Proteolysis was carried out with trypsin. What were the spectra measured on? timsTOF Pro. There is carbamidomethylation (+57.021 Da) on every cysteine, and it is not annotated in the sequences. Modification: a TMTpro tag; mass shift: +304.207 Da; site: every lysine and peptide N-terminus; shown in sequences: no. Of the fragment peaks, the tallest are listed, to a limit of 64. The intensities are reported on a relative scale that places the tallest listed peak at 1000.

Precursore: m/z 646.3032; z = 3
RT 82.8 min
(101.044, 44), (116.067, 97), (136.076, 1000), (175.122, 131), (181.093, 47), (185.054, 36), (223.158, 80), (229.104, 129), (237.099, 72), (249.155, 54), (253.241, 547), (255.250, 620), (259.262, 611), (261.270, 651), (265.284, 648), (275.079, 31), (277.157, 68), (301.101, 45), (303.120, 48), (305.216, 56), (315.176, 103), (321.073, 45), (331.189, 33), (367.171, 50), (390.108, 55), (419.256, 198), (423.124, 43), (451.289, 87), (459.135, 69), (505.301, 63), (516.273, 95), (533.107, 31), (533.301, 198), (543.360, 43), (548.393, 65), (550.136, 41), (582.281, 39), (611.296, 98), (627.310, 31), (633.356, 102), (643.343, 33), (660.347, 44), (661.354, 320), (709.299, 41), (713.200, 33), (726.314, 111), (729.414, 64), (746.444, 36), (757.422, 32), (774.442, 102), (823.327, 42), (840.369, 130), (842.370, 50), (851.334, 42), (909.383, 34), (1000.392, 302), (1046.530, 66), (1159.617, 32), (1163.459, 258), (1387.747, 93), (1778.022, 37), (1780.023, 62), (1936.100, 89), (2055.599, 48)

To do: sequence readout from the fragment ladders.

Precursor (3+) at m/z 646.3032: neutral mass 1935.888 Da.

Beginning at water plus a proton (19.018), read the y ions from the C-terminus:
y1 175.122: +156.104 = R
y? 611.296: +436.174 = an open gap
y? 726.314: +115.018 = D
y? 840.369: +114.055 = N
y? 1000.392: +160.023 = C(+57.02)
y? 1163.459: +163.067 = Y
The whole peptide (MH+) lies 773.44 above the last y ion, matching an open gap

b ladder, starting at 1.007 for a proton, read from the N-terminus:
b1 419.256: +418.249 = N with the terminal +304.21
b2 533.301: +114.045 = N
b3 661.354: +128.053 = Q
b4 774.442: +113.088 = L/I

So far the sequence reads NNQLYCND(436.174 Da)R, with masses in place of the unread parts. L is written for L/I.

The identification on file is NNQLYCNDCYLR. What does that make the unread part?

436.174 Da is C[+57.0215]YL, whose residues add up to 436.178.
Its calculated mass is 1935.889 Da, and the precursor gives 1935.888.

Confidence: 0.99
Fragment matches: [(175.12, "y1"), (611.30, "y4"), (726.31, "y5"), (840.37, "y6"), (1000.39, "y7"), (1163.46, "y8"), (419.26, "b1"), (533.30, "b2"), (661.35, "b3"), (774.44, "b4"), (709.30, "y5-NH3"), (823.33, "y6-NH3"), (516.27, "b2-NH3"), (643.34, "b3-H2O"), (757.42, "b4-NH3"), (505.30, "a2"), (633.36, "a3"), (746.44, "a4"), (390.11, "CND internal"), (550.14, "CNDC internal"), (136.08, "imm(Y)"), (305.22, "intact tag")]